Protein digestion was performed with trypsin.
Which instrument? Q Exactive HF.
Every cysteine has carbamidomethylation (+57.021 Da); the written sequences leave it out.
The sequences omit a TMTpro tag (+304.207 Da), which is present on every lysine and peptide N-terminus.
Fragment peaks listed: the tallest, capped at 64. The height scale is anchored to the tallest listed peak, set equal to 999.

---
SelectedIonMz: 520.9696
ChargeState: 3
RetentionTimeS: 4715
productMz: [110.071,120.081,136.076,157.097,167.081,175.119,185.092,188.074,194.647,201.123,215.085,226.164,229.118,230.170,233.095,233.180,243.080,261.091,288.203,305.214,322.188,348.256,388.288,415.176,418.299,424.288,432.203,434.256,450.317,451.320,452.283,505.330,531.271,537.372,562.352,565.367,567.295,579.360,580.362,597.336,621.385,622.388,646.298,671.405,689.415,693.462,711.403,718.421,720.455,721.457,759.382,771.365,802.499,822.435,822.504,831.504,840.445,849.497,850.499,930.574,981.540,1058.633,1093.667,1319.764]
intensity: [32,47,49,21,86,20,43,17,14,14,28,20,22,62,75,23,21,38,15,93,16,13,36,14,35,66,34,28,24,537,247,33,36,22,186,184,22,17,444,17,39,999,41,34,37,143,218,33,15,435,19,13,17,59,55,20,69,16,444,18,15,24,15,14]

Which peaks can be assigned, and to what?
immonium F 120.081 | int. GV 157.097 | int. VE-CO 201.123 | y1++ 226.164 | int. VE 229.118 | int. EM-CO 233.095 | int. EM-H2O 243.080 | int. EM 261.091 | intact tag 305.214 | a1+ 424.288 | y1+ 451.320 | b1+ 452.283 | a2+ 537.372 | y2-H2O+ 562.352 | b2+ 565.367 | y2+ 580.362 | b3+ 622.388 | a4+ 693.462 | y3+ 711.403 | b4+ 721.457 | y4-H2O+ 822.435 | a5+ 822.504 | y4+ 840.445 | b5+ 850.499 | b6+ 981.540

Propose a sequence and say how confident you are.
FLGVEMEK
Reliability: high, 99%

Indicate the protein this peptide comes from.
IQ motif containing GTPase activating protein 2 (Iqgap2, A0A8I6AM38), residues 1525 to 1532.

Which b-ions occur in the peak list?
b1, b2, b3, b4, b5 and b6.